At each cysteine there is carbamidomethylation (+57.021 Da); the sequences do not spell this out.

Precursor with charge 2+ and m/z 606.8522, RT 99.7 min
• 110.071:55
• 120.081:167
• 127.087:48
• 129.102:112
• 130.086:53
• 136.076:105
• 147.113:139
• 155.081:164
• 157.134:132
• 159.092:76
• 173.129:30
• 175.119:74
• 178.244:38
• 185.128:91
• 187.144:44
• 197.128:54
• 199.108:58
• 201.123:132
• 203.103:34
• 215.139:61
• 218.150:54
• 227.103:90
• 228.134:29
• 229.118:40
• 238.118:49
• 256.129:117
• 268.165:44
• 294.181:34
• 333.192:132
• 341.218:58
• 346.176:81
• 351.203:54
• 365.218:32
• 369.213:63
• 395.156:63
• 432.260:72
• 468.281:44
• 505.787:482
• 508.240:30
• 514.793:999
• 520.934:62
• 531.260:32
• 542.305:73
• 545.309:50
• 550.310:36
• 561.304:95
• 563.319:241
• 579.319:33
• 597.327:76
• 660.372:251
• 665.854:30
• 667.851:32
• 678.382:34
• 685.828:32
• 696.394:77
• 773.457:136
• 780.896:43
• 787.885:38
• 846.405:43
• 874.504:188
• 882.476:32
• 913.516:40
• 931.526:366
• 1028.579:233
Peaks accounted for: 147.113 y1; 333.192 y2; 432.260 y3; 561.304 y4; 660.372 y5; 773.457 y6; 874.504 y7; 931.526 y8; 1028.579 y9; 514.793 y9 2+; 550.310 y10 2+; 185.128 b2; 129.102 y1-H2O; 130.086 y1-NH3; 913.516 y8-H2O; 505.787 y9-H2O 2+; 157.134 a2; 127.087 int(PG-CO); 155.081 int(PG); 187.144 int(TI-CO); 197.128 int(TI-H2O); 201.123 int(VE-CO); 215.139 int(TI); 229.118 int(VE); 238.118 int(PGT-H2O); 256.129 int(PGT); 369.213 int(PGTI); 468.281 int(PGTIV); 597.327 int(PGTIVE); 159.092 immonium W
Candidate peptides:
#1 LAPGTIVEVWK: 0.99
Elemental formula: C58H93N13O15
Theoretical neutral mass: 1211.6914 Da
Mass error: -1.3 ppm
Share of listed intensity explained: 70%
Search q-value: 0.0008
Protein match: Beta-hexosaminidase subunit beta (HEXB, P07686)
Position in protein: 415-425
Taxon: Homo sapiens
Stretches of unproven order: none

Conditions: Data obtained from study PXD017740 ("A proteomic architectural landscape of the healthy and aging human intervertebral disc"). Sample from Homo sapiens. Spatial proteomics of human lumbar intervertebral discs from a young and an aged cadaver, sampling 11 locations (outer and inner annulus fibrosus, nucleus pulposus and transition zone) across three disc levels to build a reference proteome and describe age-related changes. Experimental condition: material: intervertebral disc; extract: 4M guanidine hydrochloride extract, tryptic peptides; fraction: high pH reversed-phase fraction 2. Proteins were digested with trypsin. The instrument was Orbitrap Fusion Lumos, and the fragmentation method was HCD.